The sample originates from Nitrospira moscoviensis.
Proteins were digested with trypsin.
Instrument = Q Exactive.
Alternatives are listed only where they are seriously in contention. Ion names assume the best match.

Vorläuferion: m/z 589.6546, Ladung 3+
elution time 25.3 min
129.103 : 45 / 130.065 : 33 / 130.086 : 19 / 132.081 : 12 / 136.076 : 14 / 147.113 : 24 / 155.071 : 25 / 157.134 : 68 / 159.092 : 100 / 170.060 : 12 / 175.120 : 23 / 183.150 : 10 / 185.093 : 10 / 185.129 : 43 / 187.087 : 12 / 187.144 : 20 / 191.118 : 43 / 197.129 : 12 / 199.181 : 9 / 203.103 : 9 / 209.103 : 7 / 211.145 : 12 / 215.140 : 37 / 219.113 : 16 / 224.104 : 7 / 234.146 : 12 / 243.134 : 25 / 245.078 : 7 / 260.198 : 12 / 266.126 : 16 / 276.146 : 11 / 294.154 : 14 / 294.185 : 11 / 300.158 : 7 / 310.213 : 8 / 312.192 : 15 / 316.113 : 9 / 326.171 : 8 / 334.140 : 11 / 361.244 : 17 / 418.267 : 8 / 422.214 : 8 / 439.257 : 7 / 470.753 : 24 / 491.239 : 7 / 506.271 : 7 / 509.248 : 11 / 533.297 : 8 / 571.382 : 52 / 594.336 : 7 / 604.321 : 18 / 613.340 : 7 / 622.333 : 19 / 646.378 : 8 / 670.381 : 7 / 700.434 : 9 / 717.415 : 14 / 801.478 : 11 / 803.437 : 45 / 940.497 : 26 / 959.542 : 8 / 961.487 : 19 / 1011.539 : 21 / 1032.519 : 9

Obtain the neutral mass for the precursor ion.
1765.942 Da, which is the difference m/z − 1.00728 multiplied by 3.

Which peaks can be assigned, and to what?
{"y1 +K": 147.113, "y2 +L": 260.198, "y3 +T": 361.244, "y5 +PL": 571.382, "y6 +E": 700.434, "y7 +T": 801.478, "y9 +GT": 959.542, "b3 +GVH": 294.154, "b4 +Q": 422.214, "b5 +S": 509.248, "b6 +L": 622.333, "y1-NH3": 130.086, "b3-H2O": 276.146, "b5-H2O": 491.239, "b6-H2O": 604.321, "a2": 129.103, "a6": 594.336, "internal-PLT": 312.192, "W immonium": 159.092}

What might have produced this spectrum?
1. GVHQSLWGTTEPLTLK [0.99]

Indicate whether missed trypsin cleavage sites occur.
No, none.

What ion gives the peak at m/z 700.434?
The m/z 700.434 peak is y6, meaning the last 6 residues (EPLTLK), charge 1+.

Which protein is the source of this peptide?
Lipoprotein (NITMOv2_1176, A0A0K2GAH5), residues 66 to 81.